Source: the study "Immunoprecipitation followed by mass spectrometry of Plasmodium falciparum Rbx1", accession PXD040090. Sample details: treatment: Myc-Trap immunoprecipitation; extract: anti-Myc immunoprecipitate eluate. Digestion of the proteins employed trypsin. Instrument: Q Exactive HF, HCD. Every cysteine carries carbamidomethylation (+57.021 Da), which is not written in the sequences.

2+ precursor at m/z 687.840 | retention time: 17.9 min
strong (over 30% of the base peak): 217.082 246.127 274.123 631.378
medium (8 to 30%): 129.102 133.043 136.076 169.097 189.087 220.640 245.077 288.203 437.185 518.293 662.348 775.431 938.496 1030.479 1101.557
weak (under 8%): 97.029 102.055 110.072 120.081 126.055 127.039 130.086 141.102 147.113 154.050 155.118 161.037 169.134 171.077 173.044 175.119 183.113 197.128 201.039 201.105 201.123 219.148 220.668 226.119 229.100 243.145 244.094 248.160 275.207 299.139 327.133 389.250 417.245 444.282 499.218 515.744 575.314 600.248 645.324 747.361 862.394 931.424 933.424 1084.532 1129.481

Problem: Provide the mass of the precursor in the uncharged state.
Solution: By the relation M = (m/z − 1.00728) × 2, M is 1373.665 Da.

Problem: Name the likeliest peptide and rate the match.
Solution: CIYYISGENKK
Est. probability: 0.99
Could also be: none close

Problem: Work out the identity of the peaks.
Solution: 102.055 (Imm-E), 129.102 (y1-H2O), 130.086 (y1-NH3), 133.043 (a1), 136.076 (Imm-Y), 147.113 (y1), 183.113 (internal IS-H2O), 201.123 (internal IS), 243.145 (internal NK), 244.094 (internal EN), 246.127 (a2), 274.123 (b2), 275.207 (y2), 299.139 (internal YY-CO), 327.133 (internal YY), 389.250 (y3), 437.185 (b3), 518.293 (y4), 575.314 (y5), 600.248 (b4), 645.324 (y6-NH3), 662.348 (y6), 775.431 (y7), 938.496 (y8), 1084.532 (y9-NH3), 1101.557 (y9)

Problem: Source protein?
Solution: Heat shock protein 90, putative (PF3D7_1443900, Q8IL32), residues 585 to 595.

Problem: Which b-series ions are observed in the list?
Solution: b2, b3 and b4.

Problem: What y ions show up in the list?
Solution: y1, y2, y3, y4, y5, y6, y7, y8 and y9.

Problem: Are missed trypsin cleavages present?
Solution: Missed after K10; count 1.